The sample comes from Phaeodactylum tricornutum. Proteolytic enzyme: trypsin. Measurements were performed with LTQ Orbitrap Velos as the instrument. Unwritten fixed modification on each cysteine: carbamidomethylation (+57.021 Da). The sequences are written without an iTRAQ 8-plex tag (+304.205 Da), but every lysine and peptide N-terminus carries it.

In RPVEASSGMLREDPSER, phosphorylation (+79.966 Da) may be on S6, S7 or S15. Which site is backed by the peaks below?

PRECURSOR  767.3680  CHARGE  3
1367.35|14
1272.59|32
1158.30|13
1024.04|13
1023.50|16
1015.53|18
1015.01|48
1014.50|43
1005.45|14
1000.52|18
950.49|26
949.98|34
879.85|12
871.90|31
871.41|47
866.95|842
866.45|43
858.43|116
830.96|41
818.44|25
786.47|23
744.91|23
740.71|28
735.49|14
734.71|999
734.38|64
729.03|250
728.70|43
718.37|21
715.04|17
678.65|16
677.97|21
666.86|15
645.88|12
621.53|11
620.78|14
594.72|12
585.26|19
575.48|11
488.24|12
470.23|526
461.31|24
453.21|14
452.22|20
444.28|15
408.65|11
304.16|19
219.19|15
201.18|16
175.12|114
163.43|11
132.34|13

Site: S15. Peptide: RPVEASSGMLREDPS[Phospho]ER. The modification must be on S15, not on S7, to fit b10++ at 666.86, b11++ at 744.91 and b13++ at 866.95. Placement on S15 fits b10++ at 666.86, b11++ at 744.91 and b13++ at 866.95; placement on S6 does not.

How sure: firm
Marked peaks:
precursor-H3PO4+++ 734.71
b13++ 866.95
y4-H3PO4+ 470.23
b13-NH3++ 858.43
y1+ 175.12
y16-H3PO4++ 871.41
b16-H3PO4++ 1014.50
b15-H3PO4++ 949.98
b1+ 461.31
b11++ 744.91
b4+ 786.47
y2+ 304.16
y5-H3PO4+ 585.26
b10++ 666.86